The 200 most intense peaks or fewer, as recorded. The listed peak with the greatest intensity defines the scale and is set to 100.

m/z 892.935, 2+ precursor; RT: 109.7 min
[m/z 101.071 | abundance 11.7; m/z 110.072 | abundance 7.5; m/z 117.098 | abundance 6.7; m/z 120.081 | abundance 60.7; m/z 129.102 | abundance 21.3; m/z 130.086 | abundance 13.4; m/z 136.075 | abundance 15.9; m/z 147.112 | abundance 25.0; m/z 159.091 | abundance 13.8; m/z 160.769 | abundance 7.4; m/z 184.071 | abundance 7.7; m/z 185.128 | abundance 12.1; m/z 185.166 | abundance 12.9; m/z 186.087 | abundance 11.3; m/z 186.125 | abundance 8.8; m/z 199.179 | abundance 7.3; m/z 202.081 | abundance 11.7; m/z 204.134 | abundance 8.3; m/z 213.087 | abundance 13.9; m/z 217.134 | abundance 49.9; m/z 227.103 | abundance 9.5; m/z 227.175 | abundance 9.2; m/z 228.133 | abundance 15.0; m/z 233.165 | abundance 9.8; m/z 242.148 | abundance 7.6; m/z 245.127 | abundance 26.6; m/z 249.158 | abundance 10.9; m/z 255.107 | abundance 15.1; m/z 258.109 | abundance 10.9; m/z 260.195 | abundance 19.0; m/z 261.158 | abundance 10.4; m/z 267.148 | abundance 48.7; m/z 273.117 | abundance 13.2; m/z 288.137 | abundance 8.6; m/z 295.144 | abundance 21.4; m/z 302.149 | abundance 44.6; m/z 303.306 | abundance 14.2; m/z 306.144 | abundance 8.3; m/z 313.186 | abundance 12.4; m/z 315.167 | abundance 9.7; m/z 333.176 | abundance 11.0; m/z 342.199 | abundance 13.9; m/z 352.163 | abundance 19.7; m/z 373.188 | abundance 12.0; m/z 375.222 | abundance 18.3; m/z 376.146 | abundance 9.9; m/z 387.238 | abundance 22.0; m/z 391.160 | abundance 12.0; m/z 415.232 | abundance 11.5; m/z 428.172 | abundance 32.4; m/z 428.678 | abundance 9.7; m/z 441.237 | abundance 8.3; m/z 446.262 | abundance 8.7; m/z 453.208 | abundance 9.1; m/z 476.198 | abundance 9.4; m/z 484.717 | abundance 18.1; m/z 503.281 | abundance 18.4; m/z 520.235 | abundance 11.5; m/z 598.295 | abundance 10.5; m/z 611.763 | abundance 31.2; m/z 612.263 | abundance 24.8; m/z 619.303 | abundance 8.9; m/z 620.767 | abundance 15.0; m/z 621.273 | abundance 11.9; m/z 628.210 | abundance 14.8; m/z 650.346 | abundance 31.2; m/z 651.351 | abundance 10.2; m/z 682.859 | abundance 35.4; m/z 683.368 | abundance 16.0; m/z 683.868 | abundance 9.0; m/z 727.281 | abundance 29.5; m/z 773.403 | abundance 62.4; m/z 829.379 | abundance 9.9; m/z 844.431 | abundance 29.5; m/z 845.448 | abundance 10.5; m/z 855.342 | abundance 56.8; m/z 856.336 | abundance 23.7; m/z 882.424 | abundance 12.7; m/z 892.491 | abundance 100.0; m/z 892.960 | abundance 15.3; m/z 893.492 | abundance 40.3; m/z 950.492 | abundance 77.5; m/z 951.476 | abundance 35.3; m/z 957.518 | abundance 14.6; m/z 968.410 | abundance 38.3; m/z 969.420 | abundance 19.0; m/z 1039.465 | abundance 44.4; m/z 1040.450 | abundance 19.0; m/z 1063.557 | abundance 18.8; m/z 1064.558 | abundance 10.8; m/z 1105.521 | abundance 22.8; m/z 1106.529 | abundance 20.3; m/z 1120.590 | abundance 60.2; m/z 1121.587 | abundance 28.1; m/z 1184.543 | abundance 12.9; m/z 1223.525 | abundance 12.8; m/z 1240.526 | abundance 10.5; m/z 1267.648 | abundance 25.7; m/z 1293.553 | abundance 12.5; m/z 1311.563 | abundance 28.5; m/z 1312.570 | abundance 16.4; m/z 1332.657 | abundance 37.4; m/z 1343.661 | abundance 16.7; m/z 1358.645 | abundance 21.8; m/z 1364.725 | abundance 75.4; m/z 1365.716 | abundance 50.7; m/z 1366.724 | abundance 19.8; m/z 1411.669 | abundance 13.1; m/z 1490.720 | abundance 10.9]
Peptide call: FFGTPDYLAPETIEGK, high
PTMs: none
Formula: C84H121N17O26
Share of listed intensity explained: 24%
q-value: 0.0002
Order not shown by the fragments: P5-D6, P10-T12
Marked peaks:
147.112,y1
204.134,y2
333.176,y3
446.262,y4
773.403,y7
844.431,y8
957.518,y9
1120.590,y10
1332.657,y12
1490.720,y14
295.144,b2
352.163,b3
453.208,b4
129.102,y1-H2O
130.086,y1-NH3
186.125,y2-H2O
315.167,y3-H2O
267.148,a2
306.144,int FGT
376.146,int PDY
120.081,Imm-F
136.075,Imm-Y
1121.587,y10 M+1
Probably mixed in: NTDHC(cam)VQLANSAPFGLGGSVFGADIK (3+), giving y2 260.195, y3 375.222, y5 503.281, b5 628.210, y6 650.346, b6 727.281, b7 855.342, y10 950.492, b9 1039.465, b11 1240.526, b12 1311.563

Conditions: The digesting enzyme was trypsin. The technique used to fragment the peptides was HCD.